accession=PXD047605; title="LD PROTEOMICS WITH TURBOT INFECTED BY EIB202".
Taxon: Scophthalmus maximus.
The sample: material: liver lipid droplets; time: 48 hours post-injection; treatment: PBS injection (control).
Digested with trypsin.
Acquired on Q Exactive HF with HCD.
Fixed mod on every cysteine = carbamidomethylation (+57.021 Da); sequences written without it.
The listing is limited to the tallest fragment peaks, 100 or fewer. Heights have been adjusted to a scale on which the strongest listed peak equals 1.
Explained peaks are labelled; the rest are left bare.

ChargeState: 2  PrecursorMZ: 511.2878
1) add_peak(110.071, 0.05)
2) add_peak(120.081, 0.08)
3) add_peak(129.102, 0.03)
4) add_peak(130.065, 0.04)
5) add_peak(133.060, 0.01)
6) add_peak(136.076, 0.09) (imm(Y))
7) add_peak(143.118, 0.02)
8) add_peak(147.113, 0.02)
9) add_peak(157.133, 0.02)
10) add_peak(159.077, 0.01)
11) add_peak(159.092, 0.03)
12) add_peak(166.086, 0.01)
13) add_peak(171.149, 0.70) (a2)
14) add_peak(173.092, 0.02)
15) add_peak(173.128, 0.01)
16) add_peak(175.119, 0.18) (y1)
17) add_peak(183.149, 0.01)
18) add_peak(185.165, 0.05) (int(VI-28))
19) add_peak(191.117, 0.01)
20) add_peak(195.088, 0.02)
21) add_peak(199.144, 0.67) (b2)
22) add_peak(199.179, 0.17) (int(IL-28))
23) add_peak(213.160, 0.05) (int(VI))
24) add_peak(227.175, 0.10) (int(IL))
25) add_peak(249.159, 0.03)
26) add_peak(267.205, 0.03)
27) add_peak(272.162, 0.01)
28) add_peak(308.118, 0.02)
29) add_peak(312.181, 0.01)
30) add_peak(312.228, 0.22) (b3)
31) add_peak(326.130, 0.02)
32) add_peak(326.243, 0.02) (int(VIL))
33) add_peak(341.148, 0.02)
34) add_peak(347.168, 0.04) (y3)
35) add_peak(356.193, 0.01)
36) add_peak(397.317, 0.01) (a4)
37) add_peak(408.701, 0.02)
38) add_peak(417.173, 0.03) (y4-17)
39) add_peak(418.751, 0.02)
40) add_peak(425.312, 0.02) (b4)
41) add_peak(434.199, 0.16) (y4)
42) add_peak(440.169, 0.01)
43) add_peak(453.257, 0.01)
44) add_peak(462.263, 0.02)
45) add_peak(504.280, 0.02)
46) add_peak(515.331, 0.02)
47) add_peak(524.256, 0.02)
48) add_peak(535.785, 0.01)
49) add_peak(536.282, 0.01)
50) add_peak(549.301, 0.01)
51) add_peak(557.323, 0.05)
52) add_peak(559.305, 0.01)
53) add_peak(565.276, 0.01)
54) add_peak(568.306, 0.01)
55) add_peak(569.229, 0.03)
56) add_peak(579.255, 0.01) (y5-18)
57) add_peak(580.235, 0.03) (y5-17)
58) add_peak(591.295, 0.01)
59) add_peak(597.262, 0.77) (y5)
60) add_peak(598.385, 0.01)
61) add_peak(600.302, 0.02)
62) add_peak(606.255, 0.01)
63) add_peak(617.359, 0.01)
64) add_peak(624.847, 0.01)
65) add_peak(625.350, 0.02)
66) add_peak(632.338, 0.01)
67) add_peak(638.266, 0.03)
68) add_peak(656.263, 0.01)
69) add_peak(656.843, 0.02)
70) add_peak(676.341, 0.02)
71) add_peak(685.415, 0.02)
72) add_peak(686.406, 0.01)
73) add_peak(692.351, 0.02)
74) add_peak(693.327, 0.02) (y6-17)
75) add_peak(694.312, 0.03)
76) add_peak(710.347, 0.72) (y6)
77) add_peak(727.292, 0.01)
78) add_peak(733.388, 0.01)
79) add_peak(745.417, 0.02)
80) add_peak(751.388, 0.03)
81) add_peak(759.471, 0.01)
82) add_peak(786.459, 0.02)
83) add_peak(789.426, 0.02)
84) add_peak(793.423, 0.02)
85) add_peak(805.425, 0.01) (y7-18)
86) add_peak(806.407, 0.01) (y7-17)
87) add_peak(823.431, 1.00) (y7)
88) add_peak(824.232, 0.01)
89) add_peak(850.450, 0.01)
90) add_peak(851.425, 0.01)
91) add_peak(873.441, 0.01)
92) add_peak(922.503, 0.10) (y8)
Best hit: VVILYSGDR
Probability: 0.99
Modified residues: none
Chemical formula: C46H76N12O14
Error: +0.6 ppm
Matched intensity: 80%
Bonds covered: 7 of 8
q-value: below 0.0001
Further peaks fit a co-eluting peptide: HGMWGSALEM(+15.99)HTKPWVR [z=4] - 195.088 is b2, 326.130 is b3, 557.323 is y4, 569.229 is b5, 656.263 is b6, 685.415 is y5, 786.459 is y6